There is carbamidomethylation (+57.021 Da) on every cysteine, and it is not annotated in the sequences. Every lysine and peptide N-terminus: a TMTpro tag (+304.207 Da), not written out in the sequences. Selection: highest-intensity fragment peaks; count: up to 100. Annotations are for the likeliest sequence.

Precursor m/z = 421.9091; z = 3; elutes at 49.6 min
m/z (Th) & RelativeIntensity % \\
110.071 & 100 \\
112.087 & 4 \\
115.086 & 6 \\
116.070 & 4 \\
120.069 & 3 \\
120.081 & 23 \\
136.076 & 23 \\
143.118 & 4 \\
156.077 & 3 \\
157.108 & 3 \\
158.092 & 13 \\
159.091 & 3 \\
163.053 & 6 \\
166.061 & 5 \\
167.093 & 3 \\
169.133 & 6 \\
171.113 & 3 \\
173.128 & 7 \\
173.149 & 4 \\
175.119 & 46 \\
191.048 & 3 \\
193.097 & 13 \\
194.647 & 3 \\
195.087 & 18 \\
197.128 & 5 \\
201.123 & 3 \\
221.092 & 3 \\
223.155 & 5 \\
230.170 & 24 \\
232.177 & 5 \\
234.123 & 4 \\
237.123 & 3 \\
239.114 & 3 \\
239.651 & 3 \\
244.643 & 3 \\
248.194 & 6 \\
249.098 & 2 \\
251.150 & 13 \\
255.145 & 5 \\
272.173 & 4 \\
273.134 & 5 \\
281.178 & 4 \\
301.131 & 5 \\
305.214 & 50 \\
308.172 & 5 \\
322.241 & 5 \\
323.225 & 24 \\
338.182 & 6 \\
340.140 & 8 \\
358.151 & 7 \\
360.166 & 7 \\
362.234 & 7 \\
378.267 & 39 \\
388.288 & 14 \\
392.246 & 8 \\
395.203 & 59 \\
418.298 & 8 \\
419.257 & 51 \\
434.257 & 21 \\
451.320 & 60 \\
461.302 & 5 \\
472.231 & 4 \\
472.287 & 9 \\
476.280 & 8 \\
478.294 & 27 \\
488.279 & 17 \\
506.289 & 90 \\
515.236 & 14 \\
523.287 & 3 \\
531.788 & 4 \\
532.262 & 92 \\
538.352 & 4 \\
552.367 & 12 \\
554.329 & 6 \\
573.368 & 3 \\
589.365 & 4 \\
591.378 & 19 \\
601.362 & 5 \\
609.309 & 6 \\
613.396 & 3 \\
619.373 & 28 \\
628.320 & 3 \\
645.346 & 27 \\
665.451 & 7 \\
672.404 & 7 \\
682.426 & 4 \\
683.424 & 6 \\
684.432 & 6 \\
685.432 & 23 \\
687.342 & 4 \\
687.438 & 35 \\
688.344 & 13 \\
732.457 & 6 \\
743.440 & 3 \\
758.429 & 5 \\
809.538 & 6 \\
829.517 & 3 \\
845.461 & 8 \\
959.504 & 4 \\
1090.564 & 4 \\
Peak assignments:
Imm-H: 110.071
Imm-R-NH3: 112.087
Imm-Y: 136.076
y1-H2O: 157.108
y1-NH3: 158.092
internal-HG-CO: 167.093
internal-SL-CO: 173.128
y1: 175.119
internal-GY-CO: 193.097
internal-HG: 195.087
internal-SL: 201.123
internal-GY: 221.092
internal-LH-CO: 223.155
internal-LH: 251.150
intact tag: 305.214
internal-LHG: 308.172
y2: 338.182
internal-HGY: 358.151
y3: 395.203
b1: 419.257
a2: 478.294
b2-H2O: 488.279
b2: 506.289
y4-NH3: 515.236
y4: 532.262
a3: 591.378
b3-H2O: 601.362
b3: 619.373
y5-NH3: 628.320
y5: 645.346
b4: 732.457
y6: 758.429
y7: 845.461
Plausible peptides:
  NSLLHGYR [0.99]
Mods: only the fixed ones; Molecular formula: C50[13C]7H91N15[15N]2O15; Theoretical neutral mass: 1262.7056 Da; Source protein: TBC1 domain family member 17 (Tbc1d17, Q8BYH7); Taxon: Mus musculus

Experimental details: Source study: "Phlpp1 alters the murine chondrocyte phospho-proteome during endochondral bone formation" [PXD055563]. The sample material stems from Mus musculus. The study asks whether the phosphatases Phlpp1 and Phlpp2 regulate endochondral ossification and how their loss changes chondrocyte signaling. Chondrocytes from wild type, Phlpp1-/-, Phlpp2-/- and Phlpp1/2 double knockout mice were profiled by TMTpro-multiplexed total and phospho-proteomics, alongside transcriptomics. Recorded for this sample: material: chondrocytes; extract: total protein (unenriched); fraction: 09. Digestion was done with trypsin. Which instrument? Orbitrap Fusion Lumos.